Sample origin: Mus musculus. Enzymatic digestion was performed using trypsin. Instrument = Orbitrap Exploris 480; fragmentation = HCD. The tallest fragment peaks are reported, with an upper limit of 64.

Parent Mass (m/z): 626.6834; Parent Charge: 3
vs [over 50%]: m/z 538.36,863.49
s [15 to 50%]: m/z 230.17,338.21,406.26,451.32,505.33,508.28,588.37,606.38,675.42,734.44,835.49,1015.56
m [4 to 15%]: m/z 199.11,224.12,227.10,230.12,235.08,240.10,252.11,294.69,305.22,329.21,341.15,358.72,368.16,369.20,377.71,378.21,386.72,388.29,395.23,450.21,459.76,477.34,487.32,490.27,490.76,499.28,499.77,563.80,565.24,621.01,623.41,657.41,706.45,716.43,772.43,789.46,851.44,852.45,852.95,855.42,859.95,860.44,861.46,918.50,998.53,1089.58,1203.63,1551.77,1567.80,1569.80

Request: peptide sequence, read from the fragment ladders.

At charge 3+, a precursor m/z of 626.6834 gives a neutral mass of 1877.028 Da.

y ladder as read from the C-terminus, with water plus a proton (19.018) as the base:
y1 451.32: +432.30 = K(+304.21)
y2 538.36: +87.04 = S
y3 675.42: +137.06 = H
y4 789.46: +114.04 = N
y5 918.50: +129.04 = E
y6 1015.56: +97.06 = P
Gap from the last y ion to MH+: 862.48 = a stretch that the mass alone does not identify

Reading from the N-terminal end, the b series starts at a proton (1.007):
b1 406.26: +405.25 = T with the terminal +304.21
b2 505.33: +99.07 = V
b3 606.38: +101.05 = T
b4 734.44: +128.06 = Q
b5 863.49: +129.05 = E
b7 1089.58: +226.09 = maybe E + P; order not shown
b8 1203.63: +114.05 = N
Beyond the last b ion, up to the whole peptide (MH+, less water): 656.40 = a stretch that the mass alone does not identify

The matched peptide reads (+304.21)-TVTQEPENHSK(+304.21) and has a calculated mass of 1877.014 Da.

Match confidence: 99%
Assigned peaks: {"internal EP-CO": 199.11, "internal NH-CO": 224.12, "internal EP": 227.10, "internal TQ": 230.12, "internal NH": 252.11, "whole tag": 305.22, "y3-H2O^2": 329.21, "y3^2": 338.21, "internal PEN": 341.15, "y4-NH3^2": 386.72, "y4^2": 395.23, "b1": 406.26, "y1": 451.32, "y5^2": 459.76, "a2": 477.34, "b2-H2O": 487.32, "y6-H2O^2": 499.28, "y6-NH3^2": 499.77, "b2": 505.33, "y6^2": 508.28, "y2": 538.36, "y7-H2O^2": 563.80, "internal PENHS": 565.24, "b3-H2O": 588.37, "b3": 606.38, "precursor-NH3^3": 621.01, "y3-H2O": 657.41, "y3": 675.42, "a4": 706.45, "b4-H2O": 716.43, "b4": 734.44, "y4-NH3": 772.43, "y4": 789.46, "a5": 835.49, "b5": 863.49, "y5": 918.50, "y6-NH3": 998.53, "y6": 1015.56, "b7": 1089.58, "b8": 1203.63}